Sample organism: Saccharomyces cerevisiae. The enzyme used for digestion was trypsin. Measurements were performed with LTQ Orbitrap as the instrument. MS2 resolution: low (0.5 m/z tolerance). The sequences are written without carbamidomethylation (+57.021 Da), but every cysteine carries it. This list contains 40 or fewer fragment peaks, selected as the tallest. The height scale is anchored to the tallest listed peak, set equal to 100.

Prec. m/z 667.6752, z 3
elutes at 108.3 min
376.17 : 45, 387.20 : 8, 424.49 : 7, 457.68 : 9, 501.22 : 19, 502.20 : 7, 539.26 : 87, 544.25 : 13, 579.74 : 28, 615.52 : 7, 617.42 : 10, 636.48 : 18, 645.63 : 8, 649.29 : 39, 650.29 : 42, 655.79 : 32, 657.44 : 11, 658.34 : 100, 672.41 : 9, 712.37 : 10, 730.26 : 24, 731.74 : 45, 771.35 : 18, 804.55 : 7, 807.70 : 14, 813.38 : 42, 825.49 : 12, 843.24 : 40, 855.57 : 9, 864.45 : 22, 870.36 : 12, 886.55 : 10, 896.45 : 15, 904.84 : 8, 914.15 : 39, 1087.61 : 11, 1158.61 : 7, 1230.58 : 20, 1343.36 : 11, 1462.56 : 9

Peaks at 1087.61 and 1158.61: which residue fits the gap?
That is a gap of 71.00, so it matches alanine (A) (residue mass 71.04).

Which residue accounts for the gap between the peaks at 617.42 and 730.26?
A difference of 112.84 is observed; it matches leucine or isoleucine (L/I), residue mass 113.08.

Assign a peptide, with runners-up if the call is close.
1. SSVIDDIIASNDILYNDK(+6.02) | 0.99

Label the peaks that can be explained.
[(658.34, "y5"), (771.35, "y6"), (886.55, "y7"), (1087.61, "y9"), (544.25, "y9 2+"), (1158.61, "y10"), (579.74, "y10 2+"), (636.48, "y11 2+"), (807.70, "y14 2+"), (864.45, "y15 2+"), (914.15, "y16 2+"), (387.20, "b4"), (617.42, "b6"), (730.26, "b7"), (843.24, "b8"), (457.68, "b9 2+"), (501.22, "b10 2+"), (1230.58, "b12"), (615.52, "b12 2+"), (1343.36, "b13"), (672.41, "b13 2+"), (855.57, "y15-H2O 2+"), (904.84, "y16-H2O 2+"), (712.37, "b7-H2O"), (825.49, "b8-H2O"), (896.45, "b9-H2O")]

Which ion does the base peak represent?
mz=658.34; ion=y5; description=the last 5 residues (LYNDK), charge 1+

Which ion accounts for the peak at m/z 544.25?
m/z 544.25 is assigned as y9 2+, that is, the last 9 residues (SNDILYNDK), charge 2+.